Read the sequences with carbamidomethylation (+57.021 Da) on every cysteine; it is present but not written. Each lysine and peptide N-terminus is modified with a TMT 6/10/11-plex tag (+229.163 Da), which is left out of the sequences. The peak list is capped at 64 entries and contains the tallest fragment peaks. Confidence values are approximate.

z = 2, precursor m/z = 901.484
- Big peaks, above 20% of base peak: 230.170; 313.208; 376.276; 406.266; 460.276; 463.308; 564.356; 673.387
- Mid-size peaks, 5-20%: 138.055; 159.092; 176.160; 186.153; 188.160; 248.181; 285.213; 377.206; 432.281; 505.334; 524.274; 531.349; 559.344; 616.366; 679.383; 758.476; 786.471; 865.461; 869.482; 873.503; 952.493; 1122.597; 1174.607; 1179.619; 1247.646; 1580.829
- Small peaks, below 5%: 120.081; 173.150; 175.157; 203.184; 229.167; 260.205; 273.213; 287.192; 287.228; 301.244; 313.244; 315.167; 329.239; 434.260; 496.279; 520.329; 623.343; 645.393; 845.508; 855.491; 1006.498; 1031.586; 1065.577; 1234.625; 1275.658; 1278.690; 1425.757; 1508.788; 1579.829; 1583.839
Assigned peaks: [(376.28, "y1+ +K"), (463.31, "y2+ +S"), (564.36, "y3+ +T"), (679.38, "y4+ +D"), (865.46, "y5+ +W"), (952.49, "y6+ +S"), (1065.58, "y7+ +L"), (1122.60, "y8+ +G"), (1179.62, "y9+ +G"), (1278.69, "y10+ +V"), (1425.76, "y11+ +F"), (377.21, "b1+ +M[+15.9949]"), (524.27, "b2+ +F"), (623.34, "b3+ +V"), (460.28, "b2-CH4SO+"), (559.34, "b3-CH4SO+"), (616.37, "b4-CH4SO+"), (673.39, "b5-CH4SO+"), (786.47, "b6-CH4SO+"), (873.50, "b7-CH4SO+"), (1174.61, "b9-CH4SO+"), (1275.66, "b10-CH4SO+"), (496.28, "a2+"), (869.48, "parent-CH4SO++"), (315.17, "int GGLS"), (120.08, "imm(F)"), (159.09, "imm(W)"), (230.17, "intact tag")]
Assignment: M[+15.9949]FVGGLSWDTSK [firm, 99%]
Mods: oxidation on M1
Molecular formula: C76[13C]8H130N16[15N]2O23S
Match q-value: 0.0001
Protein match: Heterogeneous nuclear ribonucleoprotein A/B (Hnrnpab, Q99020)
Observed mass: 1800.953 Da
Order not shown by the fragments: none

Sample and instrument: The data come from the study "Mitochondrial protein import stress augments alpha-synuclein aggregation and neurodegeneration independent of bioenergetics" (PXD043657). Species: Mus musculus. Experimental condition: material: spinal cord, Triton X-100 insoluble fraction; extract: 0.5% Triton X-100 insoluble fraction. enzyme=trypsin. What were the spectra measured on? Orbitrap Fusion Lumos.